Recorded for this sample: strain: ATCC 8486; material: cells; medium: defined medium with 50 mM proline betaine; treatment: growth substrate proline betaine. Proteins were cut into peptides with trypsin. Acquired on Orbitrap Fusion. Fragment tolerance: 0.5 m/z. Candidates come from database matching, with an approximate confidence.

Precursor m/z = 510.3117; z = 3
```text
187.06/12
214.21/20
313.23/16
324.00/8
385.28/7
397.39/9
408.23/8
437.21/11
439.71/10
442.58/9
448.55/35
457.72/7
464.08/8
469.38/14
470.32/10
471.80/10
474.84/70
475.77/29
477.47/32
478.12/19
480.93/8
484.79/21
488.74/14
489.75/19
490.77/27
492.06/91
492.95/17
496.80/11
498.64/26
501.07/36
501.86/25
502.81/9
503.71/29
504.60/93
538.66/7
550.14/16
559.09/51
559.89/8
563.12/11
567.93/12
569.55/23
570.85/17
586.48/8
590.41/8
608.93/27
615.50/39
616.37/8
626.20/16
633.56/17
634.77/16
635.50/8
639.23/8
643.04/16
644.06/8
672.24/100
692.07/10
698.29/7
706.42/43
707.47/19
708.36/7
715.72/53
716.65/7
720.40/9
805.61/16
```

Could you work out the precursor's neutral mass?
The neutral mass is 1527.913 Da, from (m/z − 1.00728) × 3.

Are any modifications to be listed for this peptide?
Negative.

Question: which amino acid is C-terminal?
Lysine, i.e. K.

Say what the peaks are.
569.55 (y5), 397.39 (y7²⁺), 559.09 (y10²⁺), 615.50 (y11²⁺), 672.24 (y12²⁺), 448.55 (y12³⁺), 715.72 (y13²⁺), 477.47 (y13³⁺), 187.06 (b2), 437.21 (b8²⁺), 480.93 (b9²⁺), 635.50 (b12²⁺), 692.07 (b13²⁺), 385.28 (a4), 504.60 (precursor-H2O³⁺)

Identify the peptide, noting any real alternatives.
VSLIHSVHSVPLLK (99%)

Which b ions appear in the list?
b2, b8, b9, b12 and b13.

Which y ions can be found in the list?
y5, y7, y10, y11, y12 and y13.